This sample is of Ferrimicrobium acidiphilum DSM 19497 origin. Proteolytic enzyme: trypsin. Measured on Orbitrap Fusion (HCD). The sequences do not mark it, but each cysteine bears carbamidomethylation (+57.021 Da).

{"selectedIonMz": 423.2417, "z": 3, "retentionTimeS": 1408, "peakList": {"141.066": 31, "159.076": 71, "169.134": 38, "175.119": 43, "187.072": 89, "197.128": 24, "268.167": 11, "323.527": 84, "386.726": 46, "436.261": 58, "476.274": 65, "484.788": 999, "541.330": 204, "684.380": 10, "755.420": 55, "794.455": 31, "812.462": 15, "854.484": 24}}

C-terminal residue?
Arginine [R].

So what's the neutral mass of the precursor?
In daltons, 1266.703, from (m/z − 1.00728) × 3.

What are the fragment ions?
a2 159.08; internal PV-CO 169.13; y1 175.12; b2 187.07; internal PV 197.13; internal PVA 268.17; y8+++ 323.53; y6++ 386.73; y7++ 436.26; y8-NH3++ 476.27; y8++ 484.79; y9++ 541.33; y5-NH3 684.38; y6-NH3 755.42; y7-NH3 854.48

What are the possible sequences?
1. GEIPVALRQER: 99%